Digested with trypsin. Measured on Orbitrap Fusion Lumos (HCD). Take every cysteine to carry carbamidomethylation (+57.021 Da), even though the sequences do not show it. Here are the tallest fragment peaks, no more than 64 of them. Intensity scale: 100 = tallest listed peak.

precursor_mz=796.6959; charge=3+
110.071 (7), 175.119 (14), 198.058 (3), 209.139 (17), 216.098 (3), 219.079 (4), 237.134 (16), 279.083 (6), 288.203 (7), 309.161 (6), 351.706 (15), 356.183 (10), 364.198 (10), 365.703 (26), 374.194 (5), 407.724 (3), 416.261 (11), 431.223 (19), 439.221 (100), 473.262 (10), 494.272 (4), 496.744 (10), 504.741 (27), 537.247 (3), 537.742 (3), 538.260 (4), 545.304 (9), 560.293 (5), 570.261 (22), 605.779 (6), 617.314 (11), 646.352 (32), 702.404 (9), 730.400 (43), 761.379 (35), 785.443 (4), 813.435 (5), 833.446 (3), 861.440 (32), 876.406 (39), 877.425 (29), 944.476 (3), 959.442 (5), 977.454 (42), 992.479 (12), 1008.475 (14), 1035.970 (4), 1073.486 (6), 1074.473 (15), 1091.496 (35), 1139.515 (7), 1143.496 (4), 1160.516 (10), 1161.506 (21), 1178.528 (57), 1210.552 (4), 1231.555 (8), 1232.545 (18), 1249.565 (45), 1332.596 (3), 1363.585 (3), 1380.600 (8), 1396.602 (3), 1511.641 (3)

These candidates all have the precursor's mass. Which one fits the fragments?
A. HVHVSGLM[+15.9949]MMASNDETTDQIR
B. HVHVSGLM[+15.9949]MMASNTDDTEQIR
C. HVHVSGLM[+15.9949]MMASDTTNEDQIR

B, that is, HVHVSGLM[+15.9949]MMASNTDDTEQIR. How many b and y ions does each candidate match? 25 for A, 28 for B and 24 for C.

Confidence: 0.85
Next best: HVHVSGLMM[+15.9949]MASNTDDTEQIR (0.10)
Fragment matches (best match): 175.119 is y1 +R | 288.203 is y2 +I | 416.261 is y3 +Q | 545.304 is y4 +E | 646.352 is y5 +T | 761.379 is y6 +D | 876.406 is y7 +D | 977.454 is y8 +T | 1091.496 is y9 +N | 1178.528 is y10 +S | 1249.565 is y11 +A | 1380.600 is y12 +M | 1511.641 is y13 +M | 237.134 is b2 +HV | 374.194 is b3 +H | 473.262 is b4 +V | 560.293 is b5 +S | 617.314 is b6 +G | 309.161 is b6^2+ | 730.400 is b7 +L | 365.703 is b7^2+ | 439.221 is b8^2+ +M[+15.9949] | 1008.475 is b9 +M | 504.741 is b9^2+ | 1139.515 is b10 +M | 570.261 is b10^2+ | 1210.552 is b11 +A | 605.779 is b11^2+ | 959.442 is y8-18 | 1073.486 is y9-18 | 1074.473 is y9-17 | 537.247 is y9-18^2+ | 537.742 is y9-17^2+ | 1160.516 is y10-18 | 1161.506 is y10-17 | 1231.555 is y11-18 | 1232.545 is y11-17 | 1363.585 is y12-17 | 356.183 is b3-18 | 813.435 is b8-64 | 944.476 is b9-64 | 209.139 is a2 | 702.404 is a7 | 216.098 is NT internal | 279.083 is M[+15.9949]M internal | 110.071 is Imm-H